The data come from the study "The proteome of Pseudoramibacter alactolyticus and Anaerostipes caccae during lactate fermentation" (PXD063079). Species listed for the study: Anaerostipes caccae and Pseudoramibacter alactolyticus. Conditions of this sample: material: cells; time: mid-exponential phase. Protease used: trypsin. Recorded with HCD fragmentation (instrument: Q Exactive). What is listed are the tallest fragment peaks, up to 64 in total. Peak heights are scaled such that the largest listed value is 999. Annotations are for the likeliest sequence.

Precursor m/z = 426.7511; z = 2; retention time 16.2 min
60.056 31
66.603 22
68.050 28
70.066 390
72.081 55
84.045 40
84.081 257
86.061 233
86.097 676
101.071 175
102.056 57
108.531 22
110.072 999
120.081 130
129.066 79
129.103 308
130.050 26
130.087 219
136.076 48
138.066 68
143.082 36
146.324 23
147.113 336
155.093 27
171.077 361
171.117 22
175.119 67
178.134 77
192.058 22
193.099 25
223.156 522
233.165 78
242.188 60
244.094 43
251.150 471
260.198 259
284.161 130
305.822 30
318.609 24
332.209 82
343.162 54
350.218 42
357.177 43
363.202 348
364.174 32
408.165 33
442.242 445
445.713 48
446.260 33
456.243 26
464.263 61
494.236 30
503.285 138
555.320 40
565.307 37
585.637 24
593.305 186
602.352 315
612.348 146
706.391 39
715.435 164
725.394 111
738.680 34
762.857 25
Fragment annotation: 147.11 is y1, 260.20 is y2, 446.26 is y4, 503.29 is y5, 602.35 is y6, 715.44 is y7, 251.15 is b2, 350.22 is b3, 464.26 is b5, 593.31 is b6, 706.39 is b7, 129.10 is y1-H2O, 130.09 is y1-NH3, 242.19 is y2-H2O, 332.21 is b3-H2O, 223.16 is a2, 565.31 is a6, 244.09 is int GGE, 343.16 is int VGGE, 357.18 is int GGEL, 72.08 is imm(V), 84.05 is imm(E-H2O), 84.08 is imm(K-NH3), 86.10 is imm(L/I), 102.06 is imm(E), 110.07 is imm(H)
Proposed sequence: HLVGGELK
Probability: 99%
Competing matches: none found
PTMs: none
Calculated mass: 851.4865 Da
Error: +1.3 ppm
Share of listed intensity explained: 61%
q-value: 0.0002
Order not shown by the fragments: none